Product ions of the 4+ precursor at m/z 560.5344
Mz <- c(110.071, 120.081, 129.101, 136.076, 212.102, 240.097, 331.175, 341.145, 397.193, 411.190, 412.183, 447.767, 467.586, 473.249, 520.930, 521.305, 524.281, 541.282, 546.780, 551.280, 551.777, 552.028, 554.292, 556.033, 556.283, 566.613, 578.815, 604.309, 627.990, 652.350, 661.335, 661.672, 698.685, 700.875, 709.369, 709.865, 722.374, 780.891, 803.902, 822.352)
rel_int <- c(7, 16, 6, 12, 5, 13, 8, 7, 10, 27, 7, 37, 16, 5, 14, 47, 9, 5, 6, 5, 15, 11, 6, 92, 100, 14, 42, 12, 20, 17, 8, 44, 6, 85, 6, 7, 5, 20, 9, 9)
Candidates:
- QQTALHC[+57.0215]PFDFPQAPLRGR	firm, 99%
Mods: carbamidomethylation on C7 | Bond coverage: 10 of 18
Assigned peaks: 556.28 -> prec-NH3++++, 556.03 -> prec-H2O++++, 700.88 -> y12++, 521.31 -> y9++, 661.67 -> y17+++, 578.82 -> y10++, 447.77 -> y8++, 411.19 -> b7-H2O++, 780.89 -> y13++, 627.99 -> y16+++, 652.35 -> y11++, 467.59 -> y12+++, 120.08 -> immonium F, 566.61 -> y14+++, 520.93 -> y13+++, 240.10 -> b2-NH3, 604.31 -> y15+++, 524.28 -> b5-H2O, 822.35 -> b7-NH3, 331.18 -> b6-H2O++, 661.34 -> b6-H2O, 341.15 -> b3-NH3, 412.18 -> b4-NH3, 110.07 -> immonium H

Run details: Experimental condition: run type: standard. Which fragmentation method? HCD. Material: synthetic peptides.